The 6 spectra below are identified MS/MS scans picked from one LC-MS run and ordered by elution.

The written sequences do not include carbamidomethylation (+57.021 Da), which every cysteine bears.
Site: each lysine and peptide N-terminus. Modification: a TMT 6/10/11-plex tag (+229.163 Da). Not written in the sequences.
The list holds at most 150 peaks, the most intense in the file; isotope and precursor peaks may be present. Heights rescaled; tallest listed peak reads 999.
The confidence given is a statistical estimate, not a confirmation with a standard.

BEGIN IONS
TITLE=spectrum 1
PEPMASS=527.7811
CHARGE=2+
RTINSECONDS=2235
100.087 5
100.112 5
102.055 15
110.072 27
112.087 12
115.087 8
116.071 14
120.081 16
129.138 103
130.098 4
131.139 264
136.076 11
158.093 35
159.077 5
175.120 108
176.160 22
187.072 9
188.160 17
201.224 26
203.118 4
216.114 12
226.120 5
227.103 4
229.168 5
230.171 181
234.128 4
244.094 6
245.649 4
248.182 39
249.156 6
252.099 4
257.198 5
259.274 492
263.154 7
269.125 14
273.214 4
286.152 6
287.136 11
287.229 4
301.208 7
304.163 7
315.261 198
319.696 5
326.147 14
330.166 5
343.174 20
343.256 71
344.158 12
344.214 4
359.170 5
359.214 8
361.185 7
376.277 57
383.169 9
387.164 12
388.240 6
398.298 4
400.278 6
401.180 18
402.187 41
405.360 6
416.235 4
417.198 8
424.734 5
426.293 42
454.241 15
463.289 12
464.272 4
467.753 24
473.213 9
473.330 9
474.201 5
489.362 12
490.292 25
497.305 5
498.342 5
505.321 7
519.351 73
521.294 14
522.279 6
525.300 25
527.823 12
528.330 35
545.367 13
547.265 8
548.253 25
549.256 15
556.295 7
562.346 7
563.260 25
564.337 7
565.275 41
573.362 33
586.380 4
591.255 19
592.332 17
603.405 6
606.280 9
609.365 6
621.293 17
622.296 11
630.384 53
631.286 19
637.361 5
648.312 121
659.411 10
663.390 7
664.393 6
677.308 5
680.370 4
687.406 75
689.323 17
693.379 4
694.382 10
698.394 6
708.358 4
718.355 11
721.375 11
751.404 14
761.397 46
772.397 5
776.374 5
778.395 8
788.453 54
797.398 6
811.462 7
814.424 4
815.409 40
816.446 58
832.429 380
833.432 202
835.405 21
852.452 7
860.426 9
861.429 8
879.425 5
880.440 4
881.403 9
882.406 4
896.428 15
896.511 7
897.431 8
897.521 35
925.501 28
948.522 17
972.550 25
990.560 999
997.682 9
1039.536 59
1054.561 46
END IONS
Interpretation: IM[Oxidation]FGGER
Est. probability: 90%
Formula: C43[13C]4H76N11[15N]O13S
Calculated mass: 1053.5480 Da
Intensity explained: 32%
Protein's organism: Bacillus subtilis
Marked peaks: 102.055 imm(E), 112.087 imm(R-NH3), 120.081 imm(F), 129.138 reporter, 131.139 reporter, 158.093 y1-NH3, 175.120 y1, 230.171 tag ion, 286.152 y2-H2O, 287.136 y2-NH3, 304.163 y2, 315.261 a1, 343.174 y3-H2O, 343.256 b1, 344.158 y3-NH3, 361.185 y3, 401.180 y4-NH3, 426.293 b2-CH4SO, 490.292 b2, 547.265 y5-H2O, 548.253 y5-NH3, 549.256 y5-NH3 isotope, 565.275 y5, 573.362 b3-CH4SO, 609.365 a3, 630.384 b4-CH4SO, 637.361 b3, 648.312 y6-CH4SO, 687.406 b5-CH4SO, 694.382 b4, 751.404 b5, 816.446 b6-CH4SO, 852.452 a6, 880.440 b6, 1054.561 precursor

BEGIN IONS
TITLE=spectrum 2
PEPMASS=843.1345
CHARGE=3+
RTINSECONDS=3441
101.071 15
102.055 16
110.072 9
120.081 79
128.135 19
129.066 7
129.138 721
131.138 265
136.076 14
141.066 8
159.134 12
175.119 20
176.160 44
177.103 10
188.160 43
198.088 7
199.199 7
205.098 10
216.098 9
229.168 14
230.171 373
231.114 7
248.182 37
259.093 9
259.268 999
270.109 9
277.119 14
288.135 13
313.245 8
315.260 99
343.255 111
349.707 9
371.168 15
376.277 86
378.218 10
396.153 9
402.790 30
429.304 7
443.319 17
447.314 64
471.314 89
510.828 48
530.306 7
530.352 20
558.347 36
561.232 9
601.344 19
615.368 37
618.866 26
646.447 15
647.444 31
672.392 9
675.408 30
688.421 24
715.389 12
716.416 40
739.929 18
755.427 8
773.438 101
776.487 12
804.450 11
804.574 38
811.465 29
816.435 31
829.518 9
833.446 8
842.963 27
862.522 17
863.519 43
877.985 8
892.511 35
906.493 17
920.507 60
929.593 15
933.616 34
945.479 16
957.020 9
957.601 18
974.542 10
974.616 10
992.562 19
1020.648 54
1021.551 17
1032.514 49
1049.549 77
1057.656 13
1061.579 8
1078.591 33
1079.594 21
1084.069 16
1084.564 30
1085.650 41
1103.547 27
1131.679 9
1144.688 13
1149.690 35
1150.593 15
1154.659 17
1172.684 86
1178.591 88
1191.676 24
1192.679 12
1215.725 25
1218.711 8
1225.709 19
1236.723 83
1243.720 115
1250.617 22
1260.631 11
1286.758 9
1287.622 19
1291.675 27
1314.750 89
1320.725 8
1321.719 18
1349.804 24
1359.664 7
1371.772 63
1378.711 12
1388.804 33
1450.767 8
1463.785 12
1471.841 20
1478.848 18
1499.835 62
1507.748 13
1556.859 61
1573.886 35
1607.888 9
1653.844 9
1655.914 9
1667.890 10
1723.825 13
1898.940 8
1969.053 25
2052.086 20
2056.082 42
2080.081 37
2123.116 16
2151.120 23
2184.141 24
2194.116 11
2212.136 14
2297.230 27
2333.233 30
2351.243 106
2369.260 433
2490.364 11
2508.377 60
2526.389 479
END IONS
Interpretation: LQSGTGFEELSESEKAK
Est. probability: 99%
Formula: C102[13C]12H186N23[15N]3O37
Calculated mass: 2526.3786 Da
Intensity explained: 44%
Protein's organism: Bacillus subtilis
Marked peaks: 101.071 imm(Q), 102.055 imm(E), 120.081 imm(F), 128.135 reporter, 129.138 reporter, 131.138 reporter, 198.088 int GTG-H2O, 216.098 int GTG, 230.171 tag ion, 315.260 a1, 343.255 b1, 376.277 y1, 402.790 y3++, 429.304 y2-H2O, 443.319 a2, 447.314 y2, 471.314 b2, 510.828 y5++, 530.352 a3, 558.347 b3, 615.368 b4, 618.866 y7++, 675.408 y8++, 688.421 a5, 716.416 b5, 739.929 y9++, 755.427 b6-H2O, 773.438 b6, 804.450 y10++, 804.574 y3, 877.985 y11++, 892.511 a7, 906.493 y12++, 920.507 b7, 933.616 y4, 957.020 y13++, 1020.648 y5, 1021.551 a8, 1032.514 b8-NH3, 1049.549 b8, 1084.069 y16-H2O++, 1084.564 y16-NH3++, 1131.679 y6-H2O, 1149.690 y6, 1150.593 a9, 1178.591 b9, 1218.711 y7-H2O, 1236.723 y7, 1291.675 b10, 1349.804 y8, 1378.711 b11, 1478.848 y9, 1507.748 b12, 1607.888 y10, 1723.825 b14
Likely also present: KQNQQSAAGQGQFGTEFASETNAQQVR [z=4] - 175.119 y1, 530.306 y4, 601.344 y5, 715.389 y6, 816.435 y7, 945.479 y8, 1085.650 b5, 1103.547 y10, 1172.684 b6, 1243.720 b7, 1250.617 y11, 1314.750 b8, 1371.772 b9, 1499.835 b10, 1556.859 b11

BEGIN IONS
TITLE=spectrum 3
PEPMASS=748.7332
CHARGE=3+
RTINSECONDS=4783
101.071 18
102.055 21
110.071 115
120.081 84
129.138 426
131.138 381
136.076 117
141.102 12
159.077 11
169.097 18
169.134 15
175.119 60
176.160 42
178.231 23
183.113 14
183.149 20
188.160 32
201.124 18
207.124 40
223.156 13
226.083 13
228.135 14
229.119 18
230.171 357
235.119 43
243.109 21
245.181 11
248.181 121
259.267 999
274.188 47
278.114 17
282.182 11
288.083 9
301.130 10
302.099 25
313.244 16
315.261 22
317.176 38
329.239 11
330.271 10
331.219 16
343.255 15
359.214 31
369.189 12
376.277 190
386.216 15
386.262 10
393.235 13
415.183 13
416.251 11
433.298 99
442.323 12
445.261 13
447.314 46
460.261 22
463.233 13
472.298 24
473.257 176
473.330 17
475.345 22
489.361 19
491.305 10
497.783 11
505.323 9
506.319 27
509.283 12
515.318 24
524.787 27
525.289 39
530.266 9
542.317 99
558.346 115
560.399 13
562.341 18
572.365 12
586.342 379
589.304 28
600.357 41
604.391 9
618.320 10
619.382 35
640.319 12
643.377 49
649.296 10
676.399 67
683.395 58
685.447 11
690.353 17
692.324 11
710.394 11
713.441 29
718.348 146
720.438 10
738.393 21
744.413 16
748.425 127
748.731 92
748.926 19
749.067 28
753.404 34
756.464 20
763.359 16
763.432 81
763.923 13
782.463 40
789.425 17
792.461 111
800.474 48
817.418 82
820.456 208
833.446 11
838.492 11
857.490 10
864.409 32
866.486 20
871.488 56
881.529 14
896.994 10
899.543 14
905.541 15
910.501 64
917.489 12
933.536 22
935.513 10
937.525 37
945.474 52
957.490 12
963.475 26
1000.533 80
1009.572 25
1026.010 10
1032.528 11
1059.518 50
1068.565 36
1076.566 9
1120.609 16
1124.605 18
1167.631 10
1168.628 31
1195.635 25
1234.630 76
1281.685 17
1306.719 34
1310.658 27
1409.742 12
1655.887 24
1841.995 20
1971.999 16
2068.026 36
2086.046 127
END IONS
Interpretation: WVQIDEPALVTASSEDVR
Est. probability: 90%
Formula: C96[13C]4H159N24[15N]O33
Calculated mass: 2243.1637 Da
Intensity explained: 24%
Protein's organism: Bacillus subtilis
Marked peaks: 101.071 imm(Q), 102.055 imm(E), 129.138 reporter, 131.138 reporter, 175.119 y1, 230.171 tag ion, 274.188 y2, 416.251 b1, 515.318 b2, 530.266 y10-NH3++, 643.377 b3, 692.324 y6, 748.731 precursor+++, 749.067 precursor+++ isotope, 756.464 b4, 763.359 y7, 864.409 y8, 871.488 b5, 963.475 y9, 1000.533 b6, 1076.566 y10, 1168.628 b8

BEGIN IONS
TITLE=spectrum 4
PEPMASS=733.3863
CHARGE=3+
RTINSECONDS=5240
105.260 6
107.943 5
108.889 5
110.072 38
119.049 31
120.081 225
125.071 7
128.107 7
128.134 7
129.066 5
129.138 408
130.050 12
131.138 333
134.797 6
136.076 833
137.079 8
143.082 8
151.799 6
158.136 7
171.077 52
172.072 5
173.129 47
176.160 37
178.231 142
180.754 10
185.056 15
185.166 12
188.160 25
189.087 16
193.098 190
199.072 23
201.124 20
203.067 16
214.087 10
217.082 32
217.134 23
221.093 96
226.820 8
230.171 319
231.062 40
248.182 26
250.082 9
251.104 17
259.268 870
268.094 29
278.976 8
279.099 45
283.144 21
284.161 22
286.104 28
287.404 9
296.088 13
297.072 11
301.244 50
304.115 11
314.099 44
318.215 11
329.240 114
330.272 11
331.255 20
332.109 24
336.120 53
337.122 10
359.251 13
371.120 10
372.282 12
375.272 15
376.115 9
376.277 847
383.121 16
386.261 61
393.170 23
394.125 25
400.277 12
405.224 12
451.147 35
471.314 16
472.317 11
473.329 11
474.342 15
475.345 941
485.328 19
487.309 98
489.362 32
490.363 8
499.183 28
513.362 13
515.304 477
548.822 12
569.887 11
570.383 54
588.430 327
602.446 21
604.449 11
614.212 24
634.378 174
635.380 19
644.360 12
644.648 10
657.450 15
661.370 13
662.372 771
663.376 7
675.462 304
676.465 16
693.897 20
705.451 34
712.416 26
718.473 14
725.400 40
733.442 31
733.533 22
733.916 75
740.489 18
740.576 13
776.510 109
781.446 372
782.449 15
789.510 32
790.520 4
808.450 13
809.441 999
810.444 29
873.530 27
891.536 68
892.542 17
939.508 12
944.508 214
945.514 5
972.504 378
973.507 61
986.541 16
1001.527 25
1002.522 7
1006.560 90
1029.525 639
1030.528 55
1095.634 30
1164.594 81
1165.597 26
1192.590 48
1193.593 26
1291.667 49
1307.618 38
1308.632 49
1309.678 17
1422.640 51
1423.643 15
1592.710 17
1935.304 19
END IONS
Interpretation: VGEFFYGYDDTSLVK
Est. probability: 99%
Formula: C98[13C]8H154N18[15N]2O30
Calculated mass: 2197.1349 Da
Intensity explained: 82%
Protein's organism: Bacillus subtilis
Marked peaks: 120.081 imm(F), 128.134 reporter, 129.138 reporter, 131.138 reporter, 136.076 imm(Y), 137.079 imm(Y) isotope, 171.077 int TS-H2O, 173.129 int SL-CO, 189.087 int TS, 193.098 int YG-CO, 199.072 int DT-H2O, 201.124 int SL, 203.067 int DD-CO, 217.082 int DT, 221.093 int YG, 230.171 tag ion, 231.062 int DD, 251.104 int YD-CO, 279.099 int YD, 286.104 int DTS-H2O, 301.244 a1, 304.115 int DTS, 314.099 int DDT-H2O, 329.240 b1, 332.109 int DDT, 336.120 int GYD, 337.122 int GYD isotope, 359.251 y1-NH3, 376.277 y1, 386.261 b2, 394.125 int YDD, 451.147 int GYDD, 475.345 y2, 487.309 a3, 499.183 int YGYD, 515.304 b3, 588.430 y3, 634.378 a4, 635.380 a4 isotope, 644.360 b4-H2O, 657.450 y4-H2O, 662.372 b4, 663.376 b4 isotope, 675.462 y4, 676.465 y4 isotope, 776.510 y5, 781.446 a5, 782.449 a5 isotope, 809.441 b5, 810.444 b5 isotope, 873.530 y6-H2O, 891.536 y6, 892.542 y6 isotope, 944.508 a6, 945.514 a6 isotope, 972.504 b6, 973.507 b6 isotope, 1001.527 a7, 1002.522 a7 isotope, 1006.560 y7, 1029.525 b7, 1030.528 b7 isotope, 1164.594 a8, 1165.597 a8 isotope, 1192.590 b8, 1193.593 b8 isotope, 1307.618 b9, 1308.632 b9 isotope, 1422.640 b10, 1423.643 b10 isotope, 1592.710 b12-H2O

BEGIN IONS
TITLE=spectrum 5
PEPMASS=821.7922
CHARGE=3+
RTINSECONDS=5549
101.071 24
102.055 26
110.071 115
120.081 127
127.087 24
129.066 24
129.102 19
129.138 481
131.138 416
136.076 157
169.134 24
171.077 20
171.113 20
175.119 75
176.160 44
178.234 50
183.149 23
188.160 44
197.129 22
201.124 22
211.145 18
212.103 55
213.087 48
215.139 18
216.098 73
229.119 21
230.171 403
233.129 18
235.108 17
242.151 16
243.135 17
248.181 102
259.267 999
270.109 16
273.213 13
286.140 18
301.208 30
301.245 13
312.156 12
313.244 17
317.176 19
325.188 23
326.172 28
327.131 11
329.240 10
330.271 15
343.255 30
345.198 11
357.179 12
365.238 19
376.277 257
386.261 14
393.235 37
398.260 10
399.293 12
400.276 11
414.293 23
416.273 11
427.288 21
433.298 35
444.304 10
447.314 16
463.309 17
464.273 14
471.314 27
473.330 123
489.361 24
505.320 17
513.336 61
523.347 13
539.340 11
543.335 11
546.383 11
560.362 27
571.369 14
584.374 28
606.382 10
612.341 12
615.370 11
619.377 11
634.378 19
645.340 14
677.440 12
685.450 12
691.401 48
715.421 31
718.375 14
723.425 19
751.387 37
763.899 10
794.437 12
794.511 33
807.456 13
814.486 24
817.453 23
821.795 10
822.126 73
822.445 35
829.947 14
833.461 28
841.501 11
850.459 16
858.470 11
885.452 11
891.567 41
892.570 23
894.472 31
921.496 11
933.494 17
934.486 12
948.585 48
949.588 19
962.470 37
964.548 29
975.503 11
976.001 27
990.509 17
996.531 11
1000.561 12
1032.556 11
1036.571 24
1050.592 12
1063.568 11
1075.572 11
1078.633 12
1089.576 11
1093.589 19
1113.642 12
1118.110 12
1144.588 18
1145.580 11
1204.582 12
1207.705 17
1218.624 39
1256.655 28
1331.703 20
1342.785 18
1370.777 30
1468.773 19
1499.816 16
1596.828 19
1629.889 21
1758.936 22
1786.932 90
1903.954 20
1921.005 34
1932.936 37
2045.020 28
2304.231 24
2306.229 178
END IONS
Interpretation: YAGTEVKYEGTEYLILR
Est. probability: 90%
Formula: C108[13C]8H181N23[15N]2O33
Calculated mass: 2462.3463 Da
Intensity explained: 31%
Protein's organism: Bacillus subtilis
Marked peaks: 102.055 imm(E), 129.138 reporter, 131.138 reporter, 136.076 imm(Y), 175.119 y1, 230.171 tag ion, 365.238 a1, 393.235 b1, 464.273 b2, 677.440 y5, 751.387 b5, 807.456 y11++, 821.795 precursor+++, 850.459 b6, 885.452 b12-NH3++, 964.548 y8, 975.503 b13++, 1000.561 y15++, 1075.572 y9-H2O, 1093.589 y9, 1207.705 b7, 1256.655 y10, 1342.785 a8, 1370.777 b8, 1499.816 b9, 1758.936 a12, 1786.932 b12

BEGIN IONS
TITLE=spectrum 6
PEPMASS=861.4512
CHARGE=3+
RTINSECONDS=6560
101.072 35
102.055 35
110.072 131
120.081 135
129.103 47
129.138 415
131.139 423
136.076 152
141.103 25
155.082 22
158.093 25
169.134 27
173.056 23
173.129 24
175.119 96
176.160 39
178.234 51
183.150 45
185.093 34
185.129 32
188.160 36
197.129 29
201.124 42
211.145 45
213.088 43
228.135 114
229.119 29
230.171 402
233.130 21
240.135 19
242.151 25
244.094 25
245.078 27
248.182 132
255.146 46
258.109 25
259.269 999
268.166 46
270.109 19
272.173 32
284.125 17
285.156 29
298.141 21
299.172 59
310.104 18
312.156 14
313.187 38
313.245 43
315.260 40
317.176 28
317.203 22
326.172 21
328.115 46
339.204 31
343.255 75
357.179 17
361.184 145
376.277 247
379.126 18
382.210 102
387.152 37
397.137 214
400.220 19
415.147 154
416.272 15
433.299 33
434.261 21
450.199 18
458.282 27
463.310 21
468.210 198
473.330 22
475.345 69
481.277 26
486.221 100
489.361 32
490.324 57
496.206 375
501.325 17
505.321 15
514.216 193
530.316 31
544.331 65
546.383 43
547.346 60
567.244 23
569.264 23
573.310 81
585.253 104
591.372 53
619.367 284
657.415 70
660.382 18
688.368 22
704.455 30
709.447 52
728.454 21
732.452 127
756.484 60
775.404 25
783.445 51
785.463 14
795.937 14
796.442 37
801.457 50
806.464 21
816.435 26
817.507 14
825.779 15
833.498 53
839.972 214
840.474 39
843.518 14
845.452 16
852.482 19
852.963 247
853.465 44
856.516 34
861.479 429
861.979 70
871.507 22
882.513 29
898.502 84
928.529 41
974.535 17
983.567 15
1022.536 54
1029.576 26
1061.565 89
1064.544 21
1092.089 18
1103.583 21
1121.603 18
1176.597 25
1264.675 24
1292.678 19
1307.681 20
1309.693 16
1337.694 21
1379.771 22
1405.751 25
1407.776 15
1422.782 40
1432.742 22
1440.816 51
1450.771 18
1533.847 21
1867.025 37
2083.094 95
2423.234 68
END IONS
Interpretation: LDDPLVTTGGEDFHFYAVK
Est. probability: 90%
Formula: C114[13C]8H182N24[15N]2O35
Calculated mass: 2581.3470 Da
Intensity explained: 24%
Protein's organism: Bacillus subtilis
Marked peaks: 102.055 imm(E), 110.072 imm(H), 120.081 imm(F), 129.138 reporter, 131.139 reporter, 136.076 imm(Y), 230.171 tag ion, 315.260 a1, 343.255 b1, 376.277 y1, 458.282 b2, 475.345 y2, 546.383 y3, 573.310 b3, 709.447 y4, 783.445 b5, 856.516 y5, 882.513 b6, 983.567 b7, 1309.693 b11-H2O

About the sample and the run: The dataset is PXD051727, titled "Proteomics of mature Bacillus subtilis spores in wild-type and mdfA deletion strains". Sample origin: Bacillus subtilis PY79. Experimental condition: strain: PY79; material: mature spores; extract: high pH reversed-phase peptide fraction; fraction: 4. Protease for the digest: trypsin. MS/MS acquired on Orbitrap Fusion.